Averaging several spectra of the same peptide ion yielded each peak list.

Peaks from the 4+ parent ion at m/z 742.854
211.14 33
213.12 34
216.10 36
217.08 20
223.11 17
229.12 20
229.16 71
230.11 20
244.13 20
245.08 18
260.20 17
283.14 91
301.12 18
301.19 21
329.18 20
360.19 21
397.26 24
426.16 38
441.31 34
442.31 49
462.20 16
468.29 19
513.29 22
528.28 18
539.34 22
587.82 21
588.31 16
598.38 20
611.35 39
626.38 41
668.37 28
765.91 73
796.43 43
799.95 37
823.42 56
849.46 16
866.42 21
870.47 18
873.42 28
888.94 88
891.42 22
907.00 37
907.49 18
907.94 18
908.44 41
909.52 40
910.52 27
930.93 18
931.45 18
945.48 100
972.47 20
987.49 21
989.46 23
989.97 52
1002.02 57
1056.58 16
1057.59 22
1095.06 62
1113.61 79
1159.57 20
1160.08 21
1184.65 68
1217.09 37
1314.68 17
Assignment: SAGIQAFDTVYSDAN[+0.9840]NEAGFLQEAAHIK [55%]; alternatively SAGIQAFDTVYSDANN[+0.9840]EAGFLQEAAHIK [45%]
Too few site-determining ions to place the modification firmly.
Taxon: Escherichia coli
Matched peaks (top candidate): y2 260.20 | y3 397.26 | y4 468.29 | y5 539.34 | y6 668.37 | y7 796.43 | y8 909.52 | y9 1056.58 | y10 1113.61 | y11 1184.65 | y17^2 908.44 | y18^2 989.97 | b3 216.10 | b4 329.18 | b6 528.28 | b9 891.42 | b9-H2O 873.42 | b10-H2O 972.47 | a4 301.19 | int(AN[+0.9840]N) 301.12 | int(QAFD) 462.20 | y8+i 910.52

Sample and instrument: Origin (species): Escherichia coli. Fragmentation used: HCD.